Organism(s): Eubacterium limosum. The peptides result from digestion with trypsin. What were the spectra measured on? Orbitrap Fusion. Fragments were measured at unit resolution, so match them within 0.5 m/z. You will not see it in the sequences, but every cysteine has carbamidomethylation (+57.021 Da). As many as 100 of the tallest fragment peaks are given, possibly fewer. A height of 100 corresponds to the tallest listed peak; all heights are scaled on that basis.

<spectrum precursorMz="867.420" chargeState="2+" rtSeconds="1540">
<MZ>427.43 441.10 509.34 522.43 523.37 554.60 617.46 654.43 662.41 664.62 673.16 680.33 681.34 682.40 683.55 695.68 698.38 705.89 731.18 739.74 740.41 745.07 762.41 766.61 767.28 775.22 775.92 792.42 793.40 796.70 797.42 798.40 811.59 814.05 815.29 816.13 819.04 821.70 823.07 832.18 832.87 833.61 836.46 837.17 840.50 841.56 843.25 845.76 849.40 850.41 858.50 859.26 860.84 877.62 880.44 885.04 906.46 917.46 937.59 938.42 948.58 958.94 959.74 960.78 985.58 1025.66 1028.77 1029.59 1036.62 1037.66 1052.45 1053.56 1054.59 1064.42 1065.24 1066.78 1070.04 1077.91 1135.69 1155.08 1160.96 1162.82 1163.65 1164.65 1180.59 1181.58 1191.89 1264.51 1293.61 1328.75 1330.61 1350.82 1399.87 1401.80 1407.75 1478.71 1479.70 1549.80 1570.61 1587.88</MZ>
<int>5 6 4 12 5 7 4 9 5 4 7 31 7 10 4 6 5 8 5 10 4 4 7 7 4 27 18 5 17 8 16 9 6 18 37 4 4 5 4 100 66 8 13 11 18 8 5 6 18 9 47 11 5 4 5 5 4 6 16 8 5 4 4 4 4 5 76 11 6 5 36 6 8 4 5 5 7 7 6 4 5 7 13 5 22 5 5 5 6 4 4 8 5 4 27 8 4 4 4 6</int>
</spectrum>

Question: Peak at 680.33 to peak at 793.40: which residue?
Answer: The gap equals 113.07 and corresponds to leucine or isoleucine (L/I), which has a residue mass of 113.08.

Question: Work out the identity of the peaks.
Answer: 858.50 (precursor-H2O(2+)), 1052.45 (y10), 680.33 (y6), 1407.75 (y14), 1180.59 (y11), 793.40 (y7), 937.59 (y9), 797.42 (b9), 836.46 (b10-H2O), 522.43 (y4), 682.40 (b8), 739.74 (y15(2+)), 798.40 (b9 13C), 654.43 (a8), 938.42 (y9 13C), 1054.59 (b12), 1478.71 (y15), 681.34 (y6 13C), 1036.62 (b12-H2O), 1053.56 (y10 13C), 1293.61 (y12), 1587.88 (b17), 880.44 (y8), 662.41 (y6-H2O), 1181.58 (y11 13C), 523.37 (y4 13C), 683.55 (b8 13C), 1479.70 (y15 13C), 1549.80 (y16)

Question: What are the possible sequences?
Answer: IAAAGGLQDGSIGTDMEK
Reliability: confident, 99%

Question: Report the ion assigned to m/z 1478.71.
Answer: m/z 1478.71 is labelled y15, which refers to the last 15 residues (AGGLQDGSIGTDMEK), charge 1+.